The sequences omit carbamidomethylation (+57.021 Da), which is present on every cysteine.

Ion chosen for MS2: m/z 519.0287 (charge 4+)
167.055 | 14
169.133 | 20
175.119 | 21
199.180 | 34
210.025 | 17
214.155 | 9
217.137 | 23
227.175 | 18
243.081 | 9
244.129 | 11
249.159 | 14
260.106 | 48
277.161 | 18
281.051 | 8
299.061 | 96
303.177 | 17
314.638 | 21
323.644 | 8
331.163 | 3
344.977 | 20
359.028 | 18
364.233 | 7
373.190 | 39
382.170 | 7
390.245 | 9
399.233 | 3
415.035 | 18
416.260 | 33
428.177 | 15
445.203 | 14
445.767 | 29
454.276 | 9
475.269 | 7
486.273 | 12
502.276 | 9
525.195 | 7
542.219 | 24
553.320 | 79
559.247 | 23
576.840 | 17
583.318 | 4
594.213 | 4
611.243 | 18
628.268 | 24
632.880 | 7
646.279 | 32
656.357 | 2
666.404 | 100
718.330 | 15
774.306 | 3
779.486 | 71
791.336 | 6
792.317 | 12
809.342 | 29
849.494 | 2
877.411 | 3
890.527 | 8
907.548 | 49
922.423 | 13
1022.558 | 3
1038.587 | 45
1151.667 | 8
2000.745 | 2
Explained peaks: y1 +R (175.119), y2 +Q (303.177), y3 +L (416.260), y4 +H (553.320), y4++ (277.161), y5 +L (666.404), y6 +I (779.486), y6++ (390.245), y7 +Q (907.548), y7++ (454.276), y8 +M (1038.587), y9 +I (1151.667), y10++ +L (632.880), b2 +KD (244.129), b3 +S (331.163), b4 +N (445.203), b5 +N (559.247), b6 +S (646.279), b6++ (323.644), b7 +Y (809.342), b8 +L (922.423), y3-NH3 (399.233), y7-NH3 (890.527), y7-NH3++ (445.767), b4-NH3 (428.177), b5-NH3 (542.219), b6-H2O (628.268), b6-H2O++ (314.638), b7-H2O (791.336), b7-NH3 (792.317), int LI-CO (199.180), int LI (227.175), int MQ (260.106), int ILH (364.233), int IMQ (373.190), int LIMQ (486.273)
Candidate peptides:
#1 KDSNNSYLIMQILHLQR [very high, 99%]
Modifications: none; Calculated monoisotopic mass: 2072.0837 Da; Matched intensity: 71%; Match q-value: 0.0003; From protein: Leucine-rich repeat-containing protein DDB_G0290503 isoform X1 (LOC106569441, A0ABM3CUI0); Taxon: Salmo salar; Precursor neutral mass: 2072.086 Da

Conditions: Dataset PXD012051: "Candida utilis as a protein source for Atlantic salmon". Organism(s): Salmo salar. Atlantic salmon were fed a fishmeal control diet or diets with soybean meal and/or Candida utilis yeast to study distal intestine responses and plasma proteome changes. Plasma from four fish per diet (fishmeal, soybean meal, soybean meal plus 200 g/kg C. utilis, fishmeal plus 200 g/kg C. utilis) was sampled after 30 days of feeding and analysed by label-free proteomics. The sample: material: blood plasma. Peptides were generated by digestion with trypsin. Instrument for these spectra: Q Exactive.